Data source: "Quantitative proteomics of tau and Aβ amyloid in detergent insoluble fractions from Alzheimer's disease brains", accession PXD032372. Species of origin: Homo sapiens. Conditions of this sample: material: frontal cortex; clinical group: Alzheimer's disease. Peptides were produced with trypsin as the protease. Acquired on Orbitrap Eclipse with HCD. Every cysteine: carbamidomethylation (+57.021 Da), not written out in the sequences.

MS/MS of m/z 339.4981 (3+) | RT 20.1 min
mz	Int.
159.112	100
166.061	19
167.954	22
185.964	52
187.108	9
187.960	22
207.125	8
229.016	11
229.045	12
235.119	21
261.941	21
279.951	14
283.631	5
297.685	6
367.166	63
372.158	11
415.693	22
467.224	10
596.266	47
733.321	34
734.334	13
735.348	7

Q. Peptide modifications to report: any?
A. No reportable modification.

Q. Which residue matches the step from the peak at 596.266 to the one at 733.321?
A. The peaks are 137.055 apart, matching histidine (H) with residue mass 137.059.

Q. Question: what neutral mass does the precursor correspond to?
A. 1015.472 Da; that is (m/z − 1.00728) times 3.

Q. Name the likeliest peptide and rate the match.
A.
1. SVPHEEYR [99%]

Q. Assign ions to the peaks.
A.
  159.112 a2
  367.166 y5++
  596.266 y4
  733.321 y5
  415.693 y6++
  235.119 internal PH
  467.224 y3
  187.108 b2
  207.125 internal PH-CO

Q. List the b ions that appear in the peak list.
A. b2.